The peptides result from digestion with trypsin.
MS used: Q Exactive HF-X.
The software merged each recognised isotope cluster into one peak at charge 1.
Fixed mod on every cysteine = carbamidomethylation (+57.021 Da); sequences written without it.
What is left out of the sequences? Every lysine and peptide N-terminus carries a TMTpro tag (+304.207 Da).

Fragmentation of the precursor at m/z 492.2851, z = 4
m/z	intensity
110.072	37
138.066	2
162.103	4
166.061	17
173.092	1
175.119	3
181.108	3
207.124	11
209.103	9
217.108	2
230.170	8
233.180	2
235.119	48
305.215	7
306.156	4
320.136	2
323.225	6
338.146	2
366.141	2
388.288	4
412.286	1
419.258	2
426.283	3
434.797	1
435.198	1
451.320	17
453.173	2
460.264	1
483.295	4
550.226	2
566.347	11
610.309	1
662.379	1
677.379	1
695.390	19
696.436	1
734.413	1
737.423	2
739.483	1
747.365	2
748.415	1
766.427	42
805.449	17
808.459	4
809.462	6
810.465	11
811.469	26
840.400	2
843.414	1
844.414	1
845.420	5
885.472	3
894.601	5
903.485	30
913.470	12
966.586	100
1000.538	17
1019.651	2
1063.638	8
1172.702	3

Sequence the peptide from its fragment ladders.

Taking the precursor at m/z 492.2851 with its charge of 4+, we get a neutral mass of 1965.111 Da.

Stepping through the y ions from the C-terminus, beginning from water plus a proton (19.018):
y1 451.320: +432.302 = K(+304.21)
y2 566.347: +115.027 = D
y3 695.390: +129.043 = E
y4 766.427: +71.037 = A
y5 903.485: +137.058 = H
y6 1000.538: +97.053 = P
Interval from the last y ion to the full peptide (MH+): 965.58 = a stretch that the mass alone does not identify

b ions in order from the N-terminus, measured from a proton (1.007):
b1 419.258: +418.251 = N with the terminal +304.21
b3 966.586: +547.328 = perhaps D + K(+304.21) (order unknown)
b4 1063.638: +97.052 = P

The steps fix N<547.328>PHAEDK, where a mass stands for residues that they leave open.

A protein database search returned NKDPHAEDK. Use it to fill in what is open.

547.328 Da is K(tmtpro)D, whose residues add up to 547.329.
Whole peptide: calculated 1965.110 Da, measured 1965.111.

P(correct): 0.99
Annotation: 966.586: b3, 235.119: int. PH, 766.427: y4, 110.072: imm H, 903.485: y5, 695.390: y3, 1000.538: y6, 451.320: y1, 566.347: y2, 207.124: int. PH-CO, 209.103: int. HA, 1063.638: b4, 305.215: cleaved tag, 306.156: int. PHA, 181.108: int. HA-CO, 885.472: y5-H2O, 426.283: b2 2+, 550.226: int. PHAED, 419.258: b1, 320.136: int. HAE-H2O, 338.146: int. HAE, 453.173: int. HAED, 677.379: y3-H2O, 748.415: y4-H2O, 435.198: int. PHAE